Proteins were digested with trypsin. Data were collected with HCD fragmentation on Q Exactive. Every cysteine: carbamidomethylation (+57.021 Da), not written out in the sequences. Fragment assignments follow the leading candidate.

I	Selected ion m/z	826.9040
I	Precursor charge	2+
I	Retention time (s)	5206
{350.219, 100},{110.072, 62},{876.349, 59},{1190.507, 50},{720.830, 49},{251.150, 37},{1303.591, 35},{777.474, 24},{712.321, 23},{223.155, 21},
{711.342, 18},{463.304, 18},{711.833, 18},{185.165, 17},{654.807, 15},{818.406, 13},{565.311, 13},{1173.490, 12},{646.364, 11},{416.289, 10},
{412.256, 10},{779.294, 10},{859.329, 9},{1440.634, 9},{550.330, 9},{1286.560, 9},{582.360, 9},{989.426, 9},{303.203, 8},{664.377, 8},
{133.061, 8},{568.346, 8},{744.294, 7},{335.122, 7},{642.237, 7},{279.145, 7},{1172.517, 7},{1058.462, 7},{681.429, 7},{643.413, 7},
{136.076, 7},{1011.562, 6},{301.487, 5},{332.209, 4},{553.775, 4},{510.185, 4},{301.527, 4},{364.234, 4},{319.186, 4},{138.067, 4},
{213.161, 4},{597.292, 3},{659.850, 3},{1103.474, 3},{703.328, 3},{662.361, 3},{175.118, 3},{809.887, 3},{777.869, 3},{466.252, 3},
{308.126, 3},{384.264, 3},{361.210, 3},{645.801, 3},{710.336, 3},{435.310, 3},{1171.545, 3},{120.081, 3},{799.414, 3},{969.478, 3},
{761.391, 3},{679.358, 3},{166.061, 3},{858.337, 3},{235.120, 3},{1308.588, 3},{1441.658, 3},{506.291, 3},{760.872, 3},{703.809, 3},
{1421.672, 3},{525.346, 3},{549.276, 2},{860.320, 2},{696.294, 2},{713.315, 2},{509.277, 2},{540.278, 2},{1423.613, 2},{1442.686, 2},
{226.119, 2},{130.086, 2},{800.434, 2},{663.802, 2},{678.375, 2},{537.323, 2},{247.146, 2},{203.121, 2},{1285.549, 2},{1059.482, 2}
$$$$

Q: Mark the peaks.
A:
| m/z | ion |
|---|---|
| 133.061 | y1 +N |
| 335.122 | y3 +SD |
| 642.237 | y6 +SGY |
| 779.294 | y7 +H |
| 876.349 | y8 +P |
| 989.426 | y9 +L |
| 1103.474 | y10 +N |
| 1190.507 | y11 +S |
| 1303.591 | y12 +L |
| 720.830 | y13^2 +H |
| 213.161 | b2 +VI |
| 350.219 | b3 +H |
| 463.304 | b4 +L |
| 550.330 | b5 +S |
| 664.377 | b6 +N |
| 506.291 | b9^2 +LPH |
| 659.850 | b12^2 +SGY |
| 760.872 | b14^2 +SD |
| 858.337 | y8-H2O |
| 859.329 | y8-NH3 |
| 1173.490 | y11-NH3 |
| 1286.560 | y12-NH3 |
| 1423.613 | y13-NH3 |
| 712.321 | y13-NH3^2 |
| 332.209 | b3-H2O |
| 646.364 | b6-H2O |
| 185.165 | a2 |
| 435.310 | a4 |
| 223.155 | internal IH-CO |
| 235.120 | internal PH |
| 251.150 | internal IH |
| 308.126 | internal SGY |
| 364.234 | internal IHL |
| 110.072 | H immonium |
| 136.076 | Y immonium |

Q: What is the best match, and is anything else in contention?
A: {"VIHLSNLPHSGYSDN": 0.99}

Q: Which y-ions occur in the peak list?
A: y1, y3, y6, y7, y8, y9, y10, y11, y12 and y13.